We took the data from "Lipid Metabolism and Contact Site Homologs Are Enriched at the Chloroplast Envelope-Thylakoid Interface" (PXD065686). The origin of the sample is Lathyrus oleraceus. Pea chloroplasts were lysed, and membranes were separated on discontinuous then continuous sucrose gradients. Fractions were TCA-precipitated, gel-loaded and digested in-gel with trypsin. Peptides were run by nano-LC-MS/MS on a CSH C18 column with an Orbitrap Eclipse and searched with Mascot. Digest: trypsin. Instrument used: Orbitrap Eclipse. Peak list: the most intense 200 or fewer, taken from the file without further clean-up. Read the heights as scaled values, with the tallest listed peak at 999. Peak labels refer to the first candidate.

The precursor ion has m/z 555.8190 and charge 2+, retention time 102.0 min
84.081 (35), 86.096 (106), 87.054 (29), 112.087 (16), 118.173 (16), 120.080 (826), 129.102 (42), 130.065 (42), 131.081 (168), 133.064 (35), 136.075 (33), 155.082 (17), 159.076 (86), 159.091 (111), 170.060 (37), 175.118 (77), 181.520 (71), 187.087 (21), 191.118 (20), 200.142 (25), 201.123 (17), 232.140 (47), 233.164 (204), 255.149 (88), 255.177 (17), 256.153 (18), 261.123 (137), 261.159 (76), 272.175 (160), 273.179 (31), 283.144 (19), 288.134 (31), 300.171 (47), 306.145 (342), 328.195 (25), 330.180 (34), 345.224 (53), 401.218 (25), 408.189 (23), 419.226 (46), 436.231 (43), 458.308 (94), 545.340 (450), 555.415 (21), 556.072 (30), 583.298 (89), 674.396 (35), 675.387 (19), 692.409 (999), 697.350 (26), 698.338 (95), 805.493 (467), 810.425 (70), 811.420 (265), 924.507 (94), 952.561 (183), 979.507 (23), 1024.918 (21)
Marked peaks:
ion	m/z
y1 +R	175.118
y2 +G	232.140
y3 +L	345.224
y4 +L	458.308
y5 +S	545.340
y6 +F	692.409
y7 +L	805.493
y8 +F	952.561
b2 +SA	159.076
b3 +F	306.145
b4 +L	419.226
y3-NH3	328.195
y6-H2O	674.396
y6-NH3	675.387
b3-H2O	288.134
b4-H2O	401.218
a2	131.081
internal SL	201.123
internal FL-CO	233.164
internal FL	261.159
immonium L/I	86.096
immonium R-NH3	112.087
immonium F	120.080
Top candidate: SAFLFSLLGR
Probability: 0.99
Other contenders: nothing close
Molecular formula: C53H83N13O13; Precursor mass error: +0.1 ppm; Explained intensity: 70%; Backbone bonds with an ion: 8 of 9; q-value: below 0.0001; From protein: Mitochondrial Rho GTPase (KIW84_061693, A0A9D4W4X0); Protein's organism: Pisum sativum; Neutral mass: 1109.623 Da; Order not fixed by the main ion series: S1-A2